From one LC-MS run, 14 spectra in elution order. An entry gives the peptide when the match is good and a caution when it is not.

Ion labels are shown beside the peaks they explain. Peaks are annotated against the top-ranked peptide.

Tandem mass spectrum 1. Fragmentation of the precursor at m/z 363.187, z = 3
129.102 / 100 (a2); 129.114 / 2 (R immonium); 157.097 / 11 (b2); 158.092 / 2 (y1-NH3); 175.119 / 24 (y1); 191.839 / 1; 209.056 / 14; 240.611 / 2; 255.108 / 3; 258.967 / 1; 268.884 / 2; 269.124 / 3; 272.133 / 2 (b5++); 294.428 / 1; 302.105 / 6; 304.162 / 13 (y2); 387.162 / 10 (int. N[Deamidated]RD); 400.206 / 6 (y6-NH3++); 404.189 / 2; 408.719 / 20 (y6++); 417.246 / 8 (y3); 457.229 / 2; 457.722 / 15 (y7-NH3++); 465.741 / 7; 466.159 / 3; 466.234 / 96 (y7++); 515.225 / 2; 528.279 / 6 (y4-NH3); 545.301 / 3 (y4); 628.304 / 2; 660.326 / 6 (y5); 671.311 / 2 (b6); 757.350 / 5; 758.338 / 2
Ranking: {"GVN[Deamidated]RDQIER": "99%"}
Matched intensity: 84%; Observed mass: 1086.539 Da

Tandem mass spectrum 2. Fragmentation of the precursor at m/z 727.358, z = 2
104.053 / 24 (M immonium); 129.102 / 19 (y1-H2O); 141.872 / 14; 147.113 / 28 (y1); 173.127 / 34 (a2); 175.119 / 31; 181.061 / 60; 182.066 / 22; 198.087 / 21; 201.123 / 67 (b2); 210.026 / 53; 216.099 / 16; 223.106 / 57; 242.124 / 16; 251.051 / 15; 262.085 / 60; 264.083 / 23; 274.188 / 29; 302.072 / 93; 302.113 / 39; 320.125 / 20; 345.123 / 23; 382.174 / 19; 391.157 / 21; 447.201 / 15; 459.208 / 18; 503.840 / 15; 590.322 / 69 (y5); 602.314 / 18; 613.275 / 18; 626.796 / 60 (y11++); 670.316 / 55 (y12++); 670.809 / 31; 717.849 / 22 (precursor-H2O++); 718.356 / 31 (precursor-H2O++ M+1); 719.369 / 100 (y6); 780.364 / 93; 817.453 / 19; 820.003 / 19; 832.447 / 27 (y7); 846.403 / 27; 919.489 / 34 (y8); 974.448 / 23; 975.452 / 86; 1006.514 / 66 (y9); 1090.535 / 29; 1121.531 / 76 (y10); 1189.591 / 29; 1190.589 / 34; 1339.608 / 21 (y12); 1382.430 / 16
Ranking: {"ISMDSSIEGTREK isolated at M+1": "99%"}
Matched intensity: 39%; Observed mass: 1452.701 Da (M+1 peak)

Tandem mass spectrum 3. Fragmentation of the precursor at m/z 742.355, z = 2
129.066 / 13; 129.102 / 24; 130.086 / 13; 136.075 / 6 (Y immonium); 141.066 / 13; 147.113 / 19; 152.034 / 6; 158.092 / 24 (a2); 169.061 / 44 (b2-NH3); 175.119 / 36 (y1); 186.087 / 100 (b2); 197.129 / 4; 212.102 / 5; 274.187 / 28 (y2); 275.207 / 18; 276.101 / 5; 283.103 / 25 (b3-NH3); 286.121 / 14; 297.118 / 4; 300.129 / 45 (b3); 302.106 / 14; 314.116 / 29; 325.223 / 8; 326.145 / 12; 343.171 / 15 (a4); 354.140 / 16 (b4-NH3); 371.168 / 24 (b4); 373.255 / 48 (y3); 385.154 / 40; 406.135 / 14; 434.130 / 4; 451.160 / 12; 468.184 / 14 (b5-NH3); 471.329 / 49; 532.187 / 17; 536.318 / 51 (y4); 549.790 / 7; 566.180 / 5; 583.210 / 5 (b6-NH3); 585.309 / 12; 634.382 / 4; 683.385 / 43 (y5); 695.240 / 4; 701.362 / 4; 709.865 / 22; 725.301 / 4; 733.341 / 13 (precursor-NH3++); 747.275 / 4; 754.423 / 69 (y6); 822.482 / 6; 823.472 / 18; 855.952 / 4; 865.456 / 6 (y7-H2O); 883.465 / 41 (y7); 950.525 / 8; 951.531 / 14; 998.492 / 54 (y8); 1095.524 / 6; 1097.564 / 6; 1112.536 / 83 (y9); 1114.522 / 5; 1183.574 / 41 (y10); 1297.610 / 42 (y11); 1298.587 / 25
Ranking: {"GQNANDEAFYVVR isolated at M+1": "99%"}
Matched intensity: 64%; Observed mass: 1482.695 Da (M+1 peak)

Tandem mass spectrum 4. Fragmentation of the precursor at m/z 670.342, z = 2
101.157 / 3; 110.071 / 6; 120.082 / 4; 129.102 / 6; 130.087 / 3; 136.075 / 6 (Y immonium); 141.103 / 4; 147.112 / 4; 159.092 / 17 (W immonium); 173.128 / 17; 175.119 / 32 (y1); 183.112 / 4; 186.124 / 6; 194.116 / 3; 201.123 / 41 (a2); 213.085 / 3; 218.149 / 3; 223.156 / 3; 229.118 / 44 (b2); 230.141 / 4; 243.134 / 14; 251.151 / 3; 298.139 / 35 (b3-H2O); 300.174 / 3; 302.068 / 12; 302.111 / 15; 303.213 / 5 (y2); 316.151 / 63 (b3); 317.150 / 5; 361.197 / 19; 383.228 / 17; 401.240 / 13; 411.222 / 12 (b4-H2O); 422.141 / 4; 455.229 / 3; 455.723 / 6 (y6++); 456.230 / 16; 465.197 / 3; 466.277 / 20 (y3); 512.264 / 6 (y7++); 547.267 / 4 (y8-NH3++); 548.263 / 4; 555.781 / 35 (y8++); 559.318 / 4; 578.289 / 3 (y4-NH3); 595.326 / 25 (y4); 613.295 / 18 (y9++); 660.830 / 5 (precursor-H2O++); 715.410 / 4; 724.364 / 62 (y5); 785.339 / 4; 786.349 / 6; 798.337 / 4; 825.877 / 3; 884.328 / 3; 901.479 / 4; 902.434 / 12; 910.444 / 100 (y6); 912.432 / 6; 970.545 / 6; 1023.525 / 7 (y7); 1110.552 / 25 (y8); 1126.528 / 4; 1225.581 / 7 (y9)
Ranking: {"LDSLWEEYKR isolated at M+1": "99%"}
Matched intensity: 68%; Observed mass: 1338.669 Da (M+1 peak)

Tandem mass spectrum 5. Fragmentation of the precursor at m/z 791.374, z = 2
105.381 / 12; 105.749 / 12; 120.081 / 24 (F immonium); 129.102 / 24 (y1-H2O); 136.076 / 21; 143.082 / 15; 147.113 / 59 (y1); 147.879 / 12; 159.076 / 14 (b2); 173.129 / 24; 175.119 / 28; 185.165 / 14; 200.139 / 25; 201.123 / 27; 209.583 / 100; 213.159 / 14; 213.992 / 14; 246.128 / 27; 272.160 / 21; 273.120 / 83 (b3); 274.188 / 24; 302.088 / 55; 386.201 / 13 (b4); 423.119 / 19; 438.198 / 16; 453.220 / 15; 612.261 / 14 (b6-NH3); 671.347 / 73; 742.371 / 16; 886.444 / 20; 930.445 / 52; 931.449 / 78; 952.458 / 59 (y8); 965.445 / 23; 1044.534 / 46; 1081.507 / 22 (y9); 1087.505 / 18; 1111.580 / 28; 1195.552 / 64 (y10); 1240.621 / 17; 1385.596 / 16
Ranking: {"TGNLNESDFDEVIK isolated at M+1": "90%"}
Matched intensity: 30%; Observed mass: 1580.733 Da (M+1 peak)

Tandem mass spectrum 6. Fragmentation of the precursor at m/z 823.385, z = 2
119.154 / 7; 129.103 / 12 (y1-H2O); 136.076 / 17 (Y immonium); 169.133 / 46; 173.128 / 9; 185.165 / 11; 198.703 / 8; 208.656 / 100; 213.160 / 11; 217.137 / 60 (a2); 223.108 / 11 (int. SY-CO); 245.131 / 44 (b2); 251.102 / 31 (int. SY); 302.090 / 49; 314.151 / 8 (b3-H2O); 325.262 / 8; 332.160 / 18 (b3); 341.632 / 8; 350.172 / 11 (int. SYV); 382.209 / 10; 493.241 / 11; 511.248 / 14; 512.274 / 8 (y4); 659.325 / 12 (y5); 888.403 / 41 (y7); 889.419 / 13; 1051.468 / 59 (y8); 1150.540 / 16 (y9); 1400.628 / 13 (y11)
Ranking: {"LMSYVYDNFTYTK isolated at M+1": "99%"}
Matched intensity: 54%; Observed mass: 1644.755 Da (M+1 peak)

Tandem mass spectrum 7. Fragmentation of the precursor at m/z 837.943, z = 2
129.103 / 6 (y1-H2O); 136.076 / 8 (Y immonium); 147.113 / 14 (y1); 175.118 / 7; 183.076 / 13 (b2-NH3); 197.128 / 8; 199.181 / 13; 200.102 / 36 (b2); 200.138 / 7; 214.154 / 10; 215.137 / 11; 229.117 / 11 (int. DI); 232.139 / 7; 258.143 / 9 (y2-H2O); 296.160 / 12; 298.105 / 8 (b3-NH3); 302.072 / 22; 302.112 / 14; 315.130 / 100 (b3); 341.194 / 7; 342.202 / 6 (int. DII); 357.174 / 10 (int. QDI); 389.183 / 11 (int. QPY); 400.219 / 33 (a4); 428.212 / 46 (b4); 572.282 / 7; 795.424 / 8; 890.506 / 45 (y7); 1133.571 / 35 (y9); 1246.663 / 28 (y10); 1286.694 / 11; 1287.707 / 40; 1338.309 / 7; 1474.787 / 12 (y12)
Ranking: {"AQDIIDQPYQIIEK isolated at M+1": "90%"}
Matched intensity: 69%; Observed mass: 1673.871 Da (M+1 peak)

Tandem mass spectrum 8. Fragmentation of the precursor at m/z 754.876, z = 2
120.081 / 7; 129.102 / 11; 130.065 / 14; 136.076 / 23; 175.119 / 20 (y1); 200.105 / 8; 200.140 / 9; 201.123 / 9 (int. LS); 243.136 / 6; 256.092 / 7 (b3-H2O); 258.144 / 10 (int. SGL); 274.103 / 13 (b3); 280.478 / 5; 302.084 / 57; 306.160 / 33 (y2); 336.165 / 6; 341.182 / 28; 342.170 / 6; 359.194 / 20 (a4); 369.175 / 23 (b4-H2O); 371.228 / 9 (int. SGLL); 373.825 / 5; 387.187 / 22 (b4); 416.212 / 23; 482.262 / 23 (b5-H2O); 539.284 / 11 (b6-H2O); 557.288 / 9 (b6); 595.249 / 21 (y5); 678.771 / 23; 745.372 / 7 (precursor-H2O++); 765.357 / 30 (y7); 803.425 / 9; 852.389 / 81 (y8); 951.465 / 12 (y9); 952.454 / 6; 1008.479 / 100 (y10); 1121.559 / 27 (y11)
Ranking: {"ESGLLGVSGLSSDMR isolated at M+1": "99%"}
Matched intensity: 66%; Observed mass: 1507.737 Da (M+1 peak)

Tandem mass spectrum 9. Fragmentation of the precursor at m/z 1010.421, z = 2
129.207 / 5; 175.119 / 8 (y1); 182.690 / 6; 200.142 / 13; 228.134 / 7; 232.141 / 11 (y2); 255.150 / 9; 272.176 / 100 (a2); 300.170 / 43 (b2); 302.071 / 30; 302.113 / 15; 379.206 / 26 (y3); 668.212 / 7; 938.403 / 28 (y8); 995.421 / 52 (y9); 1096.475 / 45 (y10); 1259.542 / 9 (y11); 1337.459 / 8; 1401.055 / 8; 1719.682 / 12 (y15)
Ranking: {"WIESDEYTGPDMTDFGR isolated at M+1": "99%"}
Matched intensity: 76%; Observed mass: 2018.827 Da (M+1 peak)

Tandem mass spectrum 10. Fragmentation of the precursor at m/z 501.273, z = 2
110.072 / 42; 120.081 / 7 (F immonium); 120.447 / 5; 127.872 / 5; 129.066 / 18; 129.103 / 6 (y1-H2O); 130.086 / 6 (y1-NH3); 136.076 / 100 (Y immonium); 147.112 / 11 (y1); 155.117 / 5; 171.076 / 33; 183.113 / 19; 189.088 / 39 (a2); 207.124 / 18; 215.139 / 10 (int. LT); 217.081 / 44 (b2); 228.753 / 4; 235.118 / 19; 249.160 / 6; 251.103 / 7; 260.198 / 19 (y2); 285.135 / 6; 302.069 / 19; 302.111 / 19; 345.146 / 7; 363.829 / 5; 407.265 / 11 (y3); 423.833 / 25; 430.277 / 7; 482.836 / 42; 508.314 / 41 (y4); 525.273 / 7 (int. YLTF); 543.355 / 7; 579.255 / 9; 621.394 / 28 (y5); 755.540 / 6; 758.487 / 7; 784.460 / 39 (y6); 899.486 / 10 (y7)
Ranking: {"TDYLTFLK isolated at M+1": "99%"}
Matched intensity: 52%; Observed mass: 1000.531 Da (M+1 peak)

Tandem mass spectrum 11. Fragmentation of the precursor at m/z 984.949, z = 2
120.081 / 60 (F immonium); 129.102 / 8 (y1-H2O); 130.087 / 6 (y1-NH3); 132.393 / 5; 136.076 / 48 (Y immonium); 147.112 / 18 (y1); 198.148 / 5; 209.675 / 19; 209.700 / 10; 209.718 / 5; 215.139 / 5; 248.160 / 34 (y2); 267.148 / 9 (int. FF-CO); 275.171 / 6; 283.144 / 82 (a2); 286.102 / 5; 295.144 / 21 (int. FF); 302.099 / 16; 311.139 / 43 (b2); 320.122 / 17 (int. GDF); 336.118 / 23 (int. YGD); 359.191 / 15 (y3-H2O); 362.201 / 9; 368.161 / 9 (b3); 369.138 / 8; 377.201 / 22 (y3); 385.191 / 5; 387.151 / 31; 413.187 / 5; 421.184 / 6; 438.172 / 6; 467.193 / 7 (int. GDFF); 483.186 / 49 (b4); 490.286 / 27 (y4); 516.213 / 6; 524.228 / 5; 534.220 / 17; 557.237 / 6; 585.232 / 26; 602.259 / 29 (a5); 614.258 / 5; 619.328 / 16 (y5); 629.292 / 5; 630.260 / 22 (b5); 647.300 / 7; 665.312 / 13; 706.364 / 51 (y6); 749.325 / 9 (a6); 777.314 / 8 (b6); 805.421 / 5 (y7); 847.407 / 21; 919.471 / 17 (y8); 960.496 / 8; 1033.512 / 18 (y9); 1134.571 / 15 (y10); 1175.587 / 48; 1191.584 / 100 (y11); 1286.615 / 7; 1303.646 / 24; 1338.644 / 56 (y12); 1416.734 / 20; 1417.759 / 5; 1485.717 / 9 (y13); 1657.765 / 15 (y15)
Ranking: {"FYGDFFGTNNVSELETK isolated at M+1": "90%"}
Matched intensity: 70%; Observed mass: 1967.883 Da (M+1 peak)

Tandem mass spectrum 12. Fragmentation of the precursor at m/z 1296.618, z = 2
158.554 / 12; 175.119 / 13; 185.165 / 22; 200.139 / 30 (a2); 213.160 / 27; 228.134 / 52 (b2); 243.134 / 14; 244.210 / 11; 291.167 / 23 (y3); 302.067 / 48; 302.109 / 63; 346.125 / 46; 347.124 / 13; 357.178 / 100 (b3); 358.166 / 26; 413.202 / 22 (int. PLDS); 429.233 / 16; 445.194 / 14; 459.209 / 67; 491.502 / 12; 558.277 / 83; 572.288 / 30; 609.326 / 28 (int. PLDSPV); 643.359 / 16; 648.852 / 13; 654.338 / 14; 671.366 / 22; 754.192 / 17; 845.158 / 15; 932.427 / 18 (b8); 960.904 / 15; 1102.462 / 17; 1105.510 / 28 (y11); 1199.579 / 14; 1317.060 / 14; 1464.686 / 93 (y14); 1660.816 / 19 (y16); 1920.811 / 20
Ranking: {"NIEYPLDSPVPYVSTGYYGSVSGK": "80%", "other": "20%"}
Observed mass: 2591.221 Da

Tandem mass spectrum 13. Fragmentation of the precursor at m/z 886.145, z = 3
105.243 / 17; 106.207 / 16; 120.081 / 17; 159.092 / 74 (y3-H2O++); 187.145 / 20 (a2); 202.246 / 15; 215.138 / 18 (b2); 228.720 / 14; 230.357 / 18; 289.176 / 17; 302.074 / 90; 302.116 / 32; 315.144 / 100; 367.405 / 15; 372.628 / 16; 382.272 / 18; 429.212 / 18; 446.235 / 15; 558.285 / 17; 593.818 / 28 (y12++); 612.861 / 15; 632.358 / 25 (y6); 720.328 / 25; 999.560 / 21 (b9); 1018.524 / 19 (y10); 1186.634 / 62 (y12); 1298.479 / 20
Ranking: {"TIAM[Oxidation]KPDILLLDEPASALDPISTSK isolated at M+1": "60%", "other": "40%"}
Observed mass: 2655.413 Da (M+1 peak)

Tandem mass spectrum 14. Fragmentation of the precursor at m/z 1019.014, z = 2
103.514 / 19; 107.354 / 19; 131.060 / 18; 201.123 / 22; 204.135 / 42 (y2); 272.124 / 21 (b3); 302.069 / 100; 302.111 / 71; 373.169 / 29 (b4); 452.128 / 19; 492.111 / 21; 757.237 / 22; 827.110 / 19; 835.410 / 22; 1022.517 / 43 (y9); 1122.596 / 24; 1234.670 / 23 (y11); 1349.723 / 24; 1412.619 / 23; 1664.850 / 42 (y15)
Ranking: {"GDVTPFADLVN[Deamidated]AVQEYLGK": "80%", "other": "20%"}
Observed mass: 2036.013 Da

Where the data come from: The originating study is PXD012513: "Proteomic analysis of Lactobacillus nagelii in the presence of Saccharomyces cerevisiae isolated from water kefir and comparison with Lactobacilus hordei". The sample: organism: Liquorilactobacillus hordei; strain: TMW 1.1822; material: whole culture cells; treatment: none (single culture); time: 10 hour; medium: water kefir medium. The proteins underwent trypsin digestion. Fragment spectra were generated by HCD and measured on Q Exactive HF.